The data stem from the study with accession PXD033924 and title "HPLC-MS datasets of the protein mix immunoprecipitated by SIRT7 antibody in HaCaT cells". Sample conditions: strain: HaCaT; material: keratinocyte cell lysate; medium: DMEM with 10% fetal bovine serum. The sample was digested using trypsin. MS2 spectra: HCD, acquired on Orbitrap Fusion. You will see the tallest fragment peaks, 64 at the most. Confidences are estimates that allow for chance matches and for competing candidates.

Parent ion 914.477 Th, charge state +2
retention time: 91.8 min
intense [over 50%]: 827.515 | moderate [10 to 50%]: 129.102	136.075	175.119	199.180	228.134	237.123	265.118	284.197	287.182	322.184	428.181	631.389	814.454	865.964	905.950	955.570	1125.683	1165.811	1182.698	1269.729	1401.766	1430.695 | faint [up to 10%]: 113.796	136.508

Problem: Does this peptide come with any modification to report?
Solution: No reportable modification.

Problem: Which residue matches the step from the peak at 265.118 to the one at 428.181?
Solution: Between the peaks lies a gap of 163.063, matching tyrosine (Y), for which the residue mass is 163.063.

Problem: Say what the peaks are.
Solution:
| m/z | ion |
|---|---|
| 827.52 | y7 |
| 1269.73 | y12 |
| 631.39 | y5 |
| 1182.70 | y11 |
| 265.12 | b2 |
| 428.18 | b3 |
| 237.12 | a2 |
| 955.57 | y8 |
| 136.08 | imm(Y) |
| 1125.68 | y10 |
| 175.12 | y1 |
| 322.18 | y2 |
| 228.13 | internal GGL |

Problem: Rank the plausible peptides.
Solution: TYYMSGGLQPVPIVFR [high]